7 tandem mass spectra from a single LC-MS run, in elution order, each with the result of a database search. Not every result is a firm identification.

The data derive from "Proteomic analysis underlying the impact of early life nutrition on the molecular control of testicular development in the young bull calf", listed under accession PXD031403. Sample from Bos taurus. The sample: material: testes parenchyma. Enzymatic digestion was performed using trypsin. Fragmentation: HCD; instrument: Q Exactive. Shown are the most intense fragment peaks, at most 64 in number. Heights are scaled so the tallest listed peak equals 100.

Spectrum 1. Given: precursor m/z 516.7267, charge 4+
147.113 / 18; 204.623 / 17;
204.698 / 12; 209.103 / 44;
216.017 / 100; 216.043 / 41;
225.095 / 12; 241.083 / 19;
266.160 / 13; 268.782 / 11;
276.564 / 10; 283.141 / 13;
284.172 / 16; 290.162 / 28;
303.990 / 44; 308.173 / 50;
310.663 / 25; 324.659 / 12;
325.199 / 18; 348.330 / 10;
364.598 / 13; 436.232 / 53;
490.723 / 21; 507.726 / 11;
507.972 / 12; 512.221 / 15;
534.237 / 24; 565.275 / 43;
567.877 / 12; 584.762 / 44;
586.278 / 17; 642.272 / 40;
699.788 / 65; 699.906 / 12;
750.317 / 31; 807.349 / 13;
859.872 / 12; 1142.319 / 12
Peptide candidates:
- HAVQETDDTSHQEAAC(+57.02)HK	0.99
Monoisotopic mass: 2062.8763 Da | Cleavages seen: 12 of 17
Peak assignments:
147.113 / 18 <y1>; 204.623 / 17 <unassigned>;
204.698 / 12 <unassigned>; 209.103 / 44 <b2>;
216.017 / 100 <unassigned>; 216.043 / 41 <unassigned>;
225.095 / 12 <unassigned>; 241.083 / 19 <unassigned>;
266.160 / 13 <y2-H2O>; 268.782 / 11 <unassigned>;
276.564 / 10 <unassigned>; 283.141 / 13 <b5++>;
284.172 / 16 <y2>; 290.162 / 28 <b3-H2O>;
303.990 / 44 <unassigned>; 308.173 / 50 <b3>;
310.663 / 25 <unassigned>; 324.659 / 12 <b6-H2O++>;
325.199 / 18 <unassigned>; 348.330 / 10 <unassigned>;
364.598 / 13 <unassigned>; 436.232 / 53 <b4>;
490.723 / 21 <y8++>; 507.726 / 11 <unassigned>;
507.972 / 12 <unassigned>; 512.221 / 15 <p-H2O++++>;
534.237 / 24 <y9++>; 565.275 / 43 <b5>;
567.877 / 12 <unassigned>; 584.762 / 44 <y10++>;
586.278 / 17 <y5>; 642.272 / 40 <y11++>;
699.788 / 65 <y12++>; 699.906 / 12 <unassigned>;
750.317 / 31 <y13++>; 807.349 / 13 <unassigned>;
859.872 / 12 <unassigned>; 1142.319 / 12 <unassigned>

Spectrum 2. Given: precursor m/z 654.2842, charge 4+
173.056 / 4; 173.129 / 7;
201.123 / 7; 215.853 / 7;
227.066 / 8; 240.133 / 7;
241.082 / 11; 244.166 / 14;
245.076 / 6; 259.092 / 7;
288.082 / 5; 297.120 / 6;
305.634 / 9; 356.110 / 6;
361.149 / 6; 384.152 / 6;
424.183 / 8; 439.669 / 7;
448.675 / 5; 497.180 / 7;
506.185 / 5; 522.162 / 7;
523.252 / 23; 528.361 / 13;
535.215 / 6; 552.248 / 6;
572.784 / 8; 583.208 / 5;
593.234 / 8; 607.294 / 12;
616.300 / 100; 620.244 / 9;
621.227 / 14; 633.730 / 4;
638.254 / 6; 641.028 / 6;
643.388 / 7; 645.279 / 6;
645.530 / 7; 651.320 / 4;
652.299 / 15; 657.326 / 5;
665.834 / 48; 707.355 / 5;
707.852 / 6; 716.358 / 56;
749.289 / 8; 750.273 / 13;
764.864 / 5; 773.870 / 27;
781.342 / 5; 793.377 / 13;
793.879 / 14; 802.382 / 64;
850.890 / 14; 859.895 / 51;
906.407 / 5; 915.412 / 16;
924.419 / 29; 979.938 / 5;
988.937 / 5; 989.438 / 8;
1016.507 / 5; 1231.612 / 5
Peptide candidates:
- QKS(+79.97)DVEEDGDTVSQEEDDRKPK	0.98
Monoisotopic mass: 2613.1079 Da | Cleavages seen: 13 of 21
Peak assignments:
173.056 / 4 <internal-DG>; 173.129 / 7 <internal-TV-CO>;
201.123 / 7 <internal-TV>; 215.853 / 7 <unassigned>;
227.066 / 8 <internal-ED-H2O>; 240.133 / 7 <b2-NH3>;
241.082 / 11 <internal-EE-H2O>; 244.166 / 14 <y2>;
245.076 / 6 <internal-ED>; 259.092 / 7 <internal-EE>;
288.082 / 5 <internal-DGD>; 297.120 / 6 <unassigned>;
305.634 / 9 <unassigned>; 356.110 / 6 <unassigned>;
361.149 / 6 <unassigned>; 384.152 / 6 <b6++>;
424.183 / 8 <unassigned>; 439.669 / 7 <b7-H2O++>;
448.675 / 5 <b7++>; 497.180 / 7 <b8-H2O++>;
506.185 / 5 <b8++>; 522.162 / 7 <b4-NH3>;
523.252 / 23 <unassigned>; 528.361 / 13 <y4>;
535.215 / 6 <unassigned>; 552.248 / 6 <unassigned>;
572.784 / 8 <y9++>; 583.208 / 5 <b10-H2O++>;
593.234 / 8 <unassigned>; 607.294 / 12 <y10-H2O++>;
616.300 / 100 <y10++>; 620.244 / 9 <b5-H2O>;
621.227 / 14 <b5-NH3>; 633.730 / 4 <b11-H2O++>;
638.254 / 6 <b5>; 641.028 / 6 <unassigned>;
643.388 / 7 <y5>; 645.279 / 6 <unassigned>;
645.530 / 7 <unassigned>; 651.320 / 4 <unassigned>;
652.299 / 15 <unassigned>; 657.326 / 5 <y11-NH3++>;
665.834 / 48 <y11++>; 707.355 / 5 <y12-H2O++>;
707.852 / 6 <y12-H2O++ isotope>; 716.358 / 56 <y12++>;
749.289 / 8 <b6-H2O>; 750.273 / 13 <b6-NH3>;
764.864 / 5 <y13-H2O++>; 773.870 / 27 <y13++>;
781.342 / 5 <unassigned>; 793.377 / 13 <y14-H2O++>;
793.879 / 14 <y14-H2O++ isotope>; 802.382 / 64 <y14++>;
850.890 / 14 <y15-H2O++>; 859.895 / 51 <y15++>;
906.407 / 5 <unassigned>; 915.412 / 16 <y16-H2O++>;
924.419 / 29 <y16++>; 979.938 / 5 <y17-H2O++>;
988.937 / 5 <y17++>; 989.438 / 8 <y17++ isotope>;
1016.507 / 5 <y8>; 1231.612 / 5 <unassigned>

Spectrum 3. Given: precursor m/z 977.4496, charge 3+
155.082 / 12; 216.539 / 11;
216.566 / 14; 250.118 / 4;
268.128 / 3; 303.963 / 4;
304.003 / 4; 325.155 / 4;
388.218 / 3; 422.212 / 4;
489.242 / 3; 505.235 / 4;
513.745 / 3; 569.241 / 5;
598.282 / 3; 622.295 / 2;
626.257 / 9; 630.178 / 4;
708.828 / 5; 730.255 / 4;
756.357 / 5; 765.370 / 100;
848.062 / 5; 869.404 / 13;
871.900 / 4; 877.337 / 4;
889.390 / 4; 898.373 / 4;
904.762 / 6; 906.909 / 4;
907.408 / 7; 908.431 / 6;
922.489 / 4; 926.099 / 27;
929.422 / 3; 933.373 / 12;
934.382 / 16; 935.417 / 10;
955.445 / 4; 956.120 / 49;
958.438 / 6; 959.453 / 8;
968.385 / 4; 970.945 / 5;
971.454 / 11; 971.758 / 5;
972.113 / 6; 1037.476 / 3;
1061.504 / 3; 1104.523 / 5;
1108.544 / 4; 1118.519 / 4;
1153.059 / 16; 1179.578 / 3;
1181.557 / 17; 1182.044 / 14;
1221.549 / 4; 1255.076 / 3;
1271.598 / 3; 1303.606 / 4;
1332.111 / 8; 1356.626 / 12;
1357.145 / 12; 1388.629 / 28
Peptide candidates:
- GPP(+15.99)GPM(+15.99)GPPGLAGPP(+15.99)GESGREGAP(+15.99)GAEGSP(+15.99)GR	0.35
Peak assignments:
155.082 / 12 <b2>; 216.539 / 11 <unassigned>;
216.566 / 14 <unassigned>; 250.118 / 4 <b3-H2O>;
268.128 / 3 <b3>; 303.963 / 4 <unassigned>;
304.003 / 4 <unassigned>; 325.155 / 4 <b4>;
388.218 / 3 <unassigned>; 422.212 / 4 <unassigned>;
489.242 / 3 <y5>; 505.235 / 4 <unassigned>;
513.745 / 3 <unassigned>; 569.241 / 5 <b6>;
598.282 / 3 <unassigned>; 622.295 / 2 <unassigned>;
626.257 / 9 <b7>; 630.178 / 4 <unassigned>;
708.828 / 5 <y15++>; 730.255 / 4 <unassigned>;
756.357 / 5 <unassigned>; 765.370 / 100 <unassigned>;
848.062 / 5 <unassigned>; 869.404 / 13 <unassigned>;
871.900 / 4 <unassigned>; 877.337 / 4 <unassigned>;
889.390 / 4 <unassigned>; 898.373 / 4 <unassigned>;
904.762 / 6 <unassigned>; 906.909 / 4 <y19++>;
907.408 / 7 <y19++ isotope>; 908.431 / 6 <unassigned>;
922.489 / 4 <unassigned>; 926.099 / 27 <unassigned>;
929.422 / 3 <unassigned>; 933.373 / 12 <unassigned>;
934.382 / 16 <unassigned>; 935.417 / 10 <y20++>;
955.445 / 4 <unassigned>; 956.120 / 49 <p-CH4SO+++>;
958.438 / 6 <y31+++>; 959.453 / 8 <unassigned>;
968.385 / 4 <unassigned>; 970.945 / 5 <y21++>;
971.454 / 11 <p-H2O+++>; 971.758 / 5 <p-NH3+++>;
972.113 / 6 <unassigned>; 1037.476 / 3 <unassigned>;
1061.504 / 3 <b12>; 1104.523 / 5 <y24++>;
1108.544 / 4 <unassigned>; 1118.519 / 4 <b13>;
1153.059 / 16 <y25++>; 1179.578 / 3 <unassigned>;
1181.557 / 17 <y26++>; 1182.044 / 14 <unassigned>;
1221.549 / 4 <b27++>; 1255.076 / 3 <y27++>;
1271.598 / 3 <y28-CH4SO++>; 1303.606 / 4 <y28++>;
1332.111 / 8 <y29++>; 1356.626 / 12 <y30-CH4SO++>;
1357.145 / 12 <unassigned>; 1388.629 / 28 <y30++>

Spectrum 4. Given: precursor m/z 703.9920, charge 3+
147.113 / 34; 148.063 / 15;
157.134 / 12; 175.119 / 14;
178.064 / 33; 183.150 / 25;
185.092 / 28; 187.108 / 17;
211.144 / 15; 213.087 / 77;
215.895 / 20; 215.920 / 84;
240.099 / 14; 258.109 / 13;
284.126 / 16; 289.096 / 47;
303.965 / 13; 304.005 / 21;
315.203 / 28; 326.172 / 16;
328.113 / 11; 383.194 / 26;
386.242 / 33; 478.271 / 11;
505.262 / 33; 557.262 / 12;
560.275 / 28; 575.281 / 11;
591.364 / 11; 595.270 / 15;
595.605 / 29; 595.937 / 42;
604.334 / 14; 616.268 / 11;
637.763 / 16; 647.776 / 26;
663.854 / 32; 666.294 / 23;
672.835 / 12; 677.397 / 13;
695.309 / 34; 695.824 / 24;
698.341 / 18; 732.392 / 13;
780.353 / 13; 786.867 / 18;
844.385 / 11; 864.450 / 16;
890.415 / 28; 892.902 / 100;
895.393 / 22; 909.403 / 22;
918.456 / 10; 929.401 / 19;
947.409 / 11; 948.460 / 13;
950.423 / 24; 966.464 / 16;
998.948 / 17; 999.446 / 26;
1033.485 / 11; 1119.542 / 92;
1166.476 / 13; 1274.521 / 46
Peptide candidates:
- IPDPDAVKPDDW(+15.99)DEDAPAK	0.65
Peak assignments:
147.113 / 34 <y1>; 148.063 / 15 <unassigned>;
157.134 / 12 <unassigned>; 175.119 / 14 <unassigned>;
178.064 / 33 <unassigned>; 183.150 / 25 <a2>;
185.092 / 28 <unassigned>; 187.108 / 17 <unassigned>;
211.144 / 15 <b2>; 213.087 / 77 <unassigned>;
215.895 / 20 <unassigned>; 215.920 / 84 <unassigned>;
240.099 / 14 <unassigned>; 258.109 / 13 <unassigned>;
284.126 / 16 <internal-PDA>; 289.096 / 47 <unassigned>;
303.965 / 13 <unassigned>; 304.005 / 21 <unassigned>;
315.203 / 28 <y3>; 326.172 / 16 <b3>;
328.113 / 11 <internal-DPD>; 383.194 / 26 <internal-PDAV>;
386.242 / 33 <y4>; 478.271 / 11 <unassigned>;
505.262 / 33 <unassigned>; 557.262 / 12 <unassigned>;
560.275 / 28 <unassigned>; 575.281 / 11 <unassigned>;
591.364 / 11 <unassigned>; 595.270 / 15 <internal-PDPDAV>;
595.605 / 29 <y16+++>; 595.937 / 42 <y16+++ isotope>;
604.334 / 14 <unassigned>; 616.268 / 11 <unassigned>;
637.763 / 16 <y11++>; 647.776 / 26 <unassigned>;
663.854 / 32 <unassigned>; 666.294 / 23 <unassigned>;
672.835 / 12 <unassigned>; 677.397 / 13 <unassigned>;
695.309 / 34 <unassigned>; 695.824 / 24 <unassigned>;
698.341 / 18 <unassigned>; 732.392 / 13 <unassigned>;
780.353 / 13 <unassigned>; 786.867 / 18 <y14++>;
844.385 / 11 <y15++>; 864.450 / 16 <unassigned>;
890.415 / 28 <unassigned>; 892.902 / 100 <y16++>;
895.393 / 22 <unassigned>; 909.403 / 22 <unassigned>;
918.456 / 10 <unassigned>; 929.401 / 19 <y8-H2O>;
947.409 / 11 <y8>; 948.460 / 13 <unassigned>;
950.423 / 24 <y17++>; 966.464 / 16 <unassigned>;
998.948 / 17 <y18++>; 999.446 / 26 <y18++ isotope>;
1033.485 / 11 <unassigned>; 1119.542 / 92 <unassigned>;
1166.476 / 13 <unassigned>; 1274.521 / 46 <y11>

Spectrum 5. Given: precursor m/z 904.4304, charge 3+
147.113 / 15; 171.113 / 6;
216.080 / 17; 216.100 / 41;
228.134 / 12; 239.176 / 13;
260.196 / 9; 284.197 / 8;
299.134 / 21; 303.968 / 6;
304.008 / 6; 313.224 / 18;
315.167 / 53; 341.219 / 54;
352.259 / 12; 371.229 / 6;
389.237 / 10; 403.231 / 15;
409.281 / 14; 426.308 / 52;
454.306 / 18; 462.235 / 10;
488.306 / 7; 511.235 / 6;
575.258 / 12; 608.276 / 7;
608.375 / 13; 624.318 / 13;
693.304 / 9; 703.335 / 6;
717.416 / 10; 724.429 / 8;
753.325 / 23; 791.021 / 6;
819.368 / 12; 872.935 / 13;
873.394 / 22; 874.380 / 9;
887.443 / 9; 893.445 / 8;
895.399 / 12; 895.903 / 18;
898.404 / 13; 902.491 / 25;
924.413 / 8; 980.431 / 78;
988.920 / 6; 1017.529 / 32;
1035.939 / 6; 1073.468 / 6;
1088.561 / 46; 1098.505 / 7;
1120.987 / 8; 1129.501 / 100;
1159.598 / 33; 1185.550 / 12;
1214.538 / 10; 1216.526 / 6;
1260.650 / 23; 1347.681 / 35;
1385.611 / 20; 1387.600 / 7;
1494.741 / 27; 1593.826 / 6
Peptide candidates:
- GLLGLP(+15.99)GQP(+15.99)GPP(+15.99)GHP(+15.99)GPP(+15.99)GEPGM(+15.99)DGAAGK	0.30
- GLLGLP(+15.99)GQP(+15.99)GP(+15.99)PGHP(+15.99)GPP(+15.99)GEP(+15.99)GMDGAAGK	0.10
Peak assignments for the leading candidate:
147.113 / 15 <y1>; 171.113 / 6 <b2>;
216.080 / 17 <unassigned>; 216.100 / 41 <unassigned>;
228.134 / 12 <unassigned>; 239.176 / 13 <unassigned>;
260.196 / 9 <unassigned>; 284.197 / 8 <b3>;
299.134 / 21 <internal-P(+15.99)GQ>; 303.968 / 6 <unassigned>;
304.008 / 6 <unassigned>; 313.224 / 18 <a4>;
315.167 / 53 <unassigned>; 341.219 / 54 <b4>;
352.259 / 12 <unassigned>; 371.229 / 6 <unassigned>;
389.237 / 10 <unassigned>; 403.231 / 15 <y5>;
409.281 / 14 <unassigned>; 426.308 / 52 <a5>;
454.306 / 18 <b5>; 462.235 / 10 <unassigned>;
488.306 / 7 <unassigned>; 511.235 / 6 <unassigned>;
575.258 / 12 <internal-P(+15.99)GPP(+15.99)GH>; 608.276 / 7 <y13++>;
608.375 / 13 <unassigned>; 624.318 / 13 <unassigned>;
693.304 / 9 <y15++>; 703.335 / 6 <unassigned>;
717.416 / 10 <unassigned>; 724.429 / 8 <unassigned>;
753.325 / 23 <y16-NH3++>; 791.021 / 6 <unassigned>;
819.368 / 12 <y9>; 872.935 / 13 <unassigned>;
873.394 / 22 <unassigned>; 874.380 / 9 <unassigned>;
887.443 / 9 <unassigned>; 893.445 / 8 <unassigned>;
895.399 / 12 <y19++>; 895.903 / 18 <y19++ isotope>;
898.404 / 13 <unassigned>; 902.491 / 25 <unassigned>;
924.413 / 8 <unassigned>; 980.431 / 78 <y21++>;
988.920 / 6 <unassigned>; 1017.529 / 32 <unassigned>;
1035.939 / 6 <y22-NH3++>; 1073.468 / 6 <unassigned>;
1088.561 / 46 <unassigned>; 1098.505 / 7 <unassigned>;
1120.987 / 8 <y24-NH3++>; 1129.501 / 100 <y24++>;
1159.598 / 33 <unassigned>; 1185.550 / 12 <unassigned>;
1214.538 / 10 <y26++>; 1216.526 / 6 <unassigned>;
1260.650 / 23 <unassigned>; 1347.681 / 35 <unassigned>;
1385.611 / 20 <y15>; 1387.600 / 7 <unassigned>;
1494.741 / 27 <unassigned>; 1593.826 / 6 <b17>

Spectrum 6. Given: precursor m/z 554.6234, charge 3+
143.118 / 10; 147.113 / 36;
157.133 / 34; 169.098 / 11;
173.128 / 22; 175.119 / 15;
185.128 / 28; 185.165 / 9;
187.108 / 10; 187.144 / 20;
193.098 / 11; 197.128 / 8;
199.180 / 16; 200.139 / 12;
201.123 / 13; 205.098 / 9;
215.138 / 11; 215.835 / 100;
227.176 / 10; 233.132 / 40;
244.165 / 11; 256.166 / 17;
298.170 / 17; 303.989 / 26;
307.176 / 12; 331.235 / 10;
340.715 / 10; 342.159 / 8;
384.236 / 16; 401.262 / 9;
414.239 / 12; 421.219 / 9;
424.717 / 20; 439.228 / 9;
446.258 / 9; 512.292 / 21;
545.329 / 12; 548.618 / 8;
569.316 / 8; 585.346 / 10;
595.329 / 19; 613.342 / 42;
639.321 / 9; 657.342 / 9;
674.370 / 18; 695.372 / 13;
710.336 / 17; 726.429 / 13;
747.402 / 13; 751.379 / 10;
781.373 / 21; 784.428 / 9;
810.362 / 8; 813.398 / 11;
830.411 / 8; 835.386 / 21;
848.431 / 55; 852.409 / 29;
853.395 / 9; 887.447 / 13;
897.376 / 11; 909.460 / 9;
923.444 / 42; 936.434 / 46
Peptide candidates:
- RQVQTLTC(+57.02)EVDALK isolated at M+1	0.90
Monoisotopic mass: 1659.8614 Da | Cleavages seen: 10 of 13
Peak assignments:
143.118 / 10 <unassigned>; 147.113 / 36 <y1>;
157.133 / 34 <unassigned>; 169.098 / 11 <unassigned>;
173.128 / 22 <unassigned>; 175.119 / 15 <unassigned>;
185.128 / 28 <unassigned>; 185.165 / 9 <unassigned>;
187.108 / 10 <unassigned>; 187.144 / 20 <unassigned>;
193.098 / 11 <unassigned>; 197.128 / 8 <unassigned>;
199.180 / 16 <unassigned>; 200.139 / 12 <unassigned>;
201.123 / 13 <unassigned>; 205.098 / 9 <unassigned>;
215.138 / 11 <unassigned>; 215.835 / 100 <unassigned>;
227.176 / 10 <unassigned>; 233.132 / 40 <unassigned>;
244.165 / 11 <unassigned>; 256.166 / 17 <unassigned>;
298.170 / 17 <b5-H2O++>; 303.989 / 26 <unassigned>;
307.176 / 12 <b5++>; 331.235 / 10 <y3>;
340.715 / 10 <unassigned>; 342.159 / 8 <unassigned>;
384.236 / 16 <b3>; 401.262 / 9 <unassigned>;
414.239 / 12 <b7++>; 421.219 / 9 <unassigned>;
424.717 / 20 <unassigned>; 439.228 / 9 <unassigned>;
446.258 / 9 <y4>; 512.292 / 21 <b4>;
545.329 / 12 <y5>; 548.618 / 8 <p-NH3+++>;
569.316 / 8 <unassigned>; 585.346 / 10 <a5>;
595.329 / 19 <b5-H2O>; 613.342 / 42 <b5>;
639.321 / 9 <y11++>; 657.342 / 9 <y6-NH3>;
674.370 / 18 <y6>; 695.372 / 13 <unassigned>;
710.336 / 17 <unassigned>; 726.429 / 13 <b6>;
747.402 / 13 <unassigned>; 751.379 / 10 <unassigned>;
781.373 / 21 <unassigned>; 784.428 / 9 <unassigned>;
810.362 / 8 <unassigned>; 813.398 / 11 <unassigned>;
830.411 / 8 <unassigned>; 835.386 / 21 <unassigned>;
848.431 / 55 <unassigned>; 852.409 / 29 <unassigned>;
853.395 / 9 <unassigned>; 887.447 / 13 <unassigned>;
897.376 / 11 <unassigned>; 909.460 / 9 <unassigned>;
923.444 / 42 <unassigned>; 936.434 / 46 <unassigned>

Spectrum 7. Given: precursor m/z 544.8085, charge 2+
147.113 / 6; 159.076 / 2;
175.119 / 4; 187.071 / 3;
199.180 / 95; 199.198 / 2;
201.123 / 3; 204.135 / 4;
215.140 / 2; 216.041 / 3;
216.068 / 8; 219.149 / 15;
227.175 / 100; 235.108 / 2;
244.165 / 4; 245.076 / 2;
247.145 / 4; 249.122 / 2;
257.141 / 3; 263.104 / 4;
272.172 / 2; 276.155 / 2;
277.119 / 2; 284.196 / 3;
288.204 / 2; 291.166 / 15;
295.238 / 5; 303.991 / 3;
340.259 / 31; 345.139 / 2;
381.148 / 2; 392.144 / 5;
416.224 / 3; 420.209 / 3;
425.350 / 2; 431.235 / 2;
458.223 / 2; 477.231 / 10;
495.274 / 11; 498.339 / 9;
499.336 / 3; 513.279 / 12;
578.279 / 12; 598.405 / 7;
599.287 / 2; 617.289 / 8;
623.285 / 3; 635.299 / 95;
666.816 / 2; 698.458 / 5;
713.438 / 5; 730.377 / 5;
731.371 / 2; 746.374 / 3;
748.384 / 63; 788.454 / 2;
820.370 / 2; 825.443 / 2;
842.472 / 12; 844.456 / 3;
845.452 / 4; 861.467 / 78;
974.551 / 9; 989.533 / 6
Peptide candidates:
- VFEDVRVPK	0.90
Monoisotopic mass: 1087.6026 Da | Cleavages seen: 8 of 8
Peak assignments:
147.113 / 6 <y1>; 159.076 / 2 <unassigned>;
175.119 / 4 <unassigned>; 187.071 / 3 <unassigned>;
199.180 / 95 <unassigned>; 199.198 / 2 <unassigned>;
201.123 / 3 <unassigned>; 204.135 / 4 <unassigned>;
215.140 / 2 <unassigned>; 216.041 / 3 <unassigned>;
216.068 / 8 <unassigned>; 219.149 / 15 <a2>;
227.175 / 100 <unassigned>; 235.108 / 2 <unassigned>;
244.165 / 4 <y2>; 245.076 / 2 <unassigned>;
247.145 / 4 <b2>; 249.122 / 2 <unassigned>;
257.141 / 3 <unassigned>; 263.104 / 4 <unassigned>;
272.172 / 2 <unassigned>; 276.155 / 2 <unassigned>;
277.119 / 2 <unassigned>; 284.196 / 3 <unassigned>;
288.204 / 2 <unassigned>; 291.166 / 15 <unassigned>;
295.238 / 5 <unassigned>; 303.991 / 3 <unassigned>;
340.259 / 31 <unassigned>; 345.139 / 2 <unassigned>;
381.148 / 2 <unassigned>; 392.144 / 5 <unassigned>;
416.224 / 3 <unassigned>; 420.209 / 3 <unassigned>;
425.350 / 2 <unassigned>; 431.235 / 2 <unassigned>;
458.223 / 2 <unassigned>; 477.231 / 10 <unassigned>;
495.274 / 11 <y8++>; 498.339 / 9 <unassigned>;
499.336 / 3 <y4>; 513.279 / 12 <unassigned>;
578.279 / 12 <unassigned>; 598.405 / 7 <y5>;
599.287 / 2 <unassigned>; 617.289 / 8 <unassigned>;
623.285 / 3 <unassigned>; 635.299 / 95 <unassigned>;
666.816 / 2 <unassigned>; 698.458 / 5 <unassigned>;
713.438 / 5 <y6>; 730.377 / 5 <unassigned>;
731.371 / 2 <unassigned>; 746.374 / 3 <b6>;
748.384 / 63 <unassigned>; 788.454 / 2 <unassigned>;
820.370 / 2 <unassigned>; 825.443 / 2 <y7-NH3>;
842.472 / 12 <y7>; 844.456 / 3 <unassigned>;
845.452 / 4 <b7>; 861.467 / 78 <unassigned>;
974.551 / 9 <unassigned>; 989.533 / 6 <y8>